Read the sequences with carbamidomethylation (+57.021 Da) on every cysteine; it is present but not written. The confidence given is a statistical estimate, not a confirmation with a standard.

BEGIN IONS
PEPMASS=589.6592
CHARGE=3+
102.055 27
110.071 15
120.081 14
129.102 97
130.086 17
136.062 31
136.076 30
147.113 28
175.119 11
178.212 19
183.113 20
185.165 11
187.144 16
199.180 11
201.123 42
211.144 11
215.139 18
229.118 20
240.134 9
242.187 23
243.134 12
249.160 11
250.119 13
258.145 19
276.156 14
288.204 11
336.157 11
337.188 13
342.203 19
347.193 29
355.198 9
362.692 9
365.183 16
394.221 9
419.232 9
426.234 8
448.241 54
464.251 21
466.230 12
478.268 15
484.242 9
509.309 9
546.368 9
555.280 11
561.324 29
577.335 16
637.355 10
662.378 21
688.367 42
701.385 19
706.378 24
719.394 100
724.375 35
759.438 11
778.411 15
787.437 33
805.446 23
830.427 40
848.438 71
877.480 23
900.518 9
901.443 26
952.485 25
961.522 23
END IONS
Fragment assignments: -
Proposed peptides: not identified
Measured neutral mass: 1765.956 Da

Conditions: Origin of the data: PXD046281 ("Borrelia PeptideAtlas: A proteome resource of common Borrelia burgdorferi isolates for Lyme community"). In terms of species, the sample is from Borreliella burgdorferi. Experimental condition: run type: fraction series; strain: B31-5A4; extract: total proteome, high pH reversed-phase fractionation; fraction: fraction 2.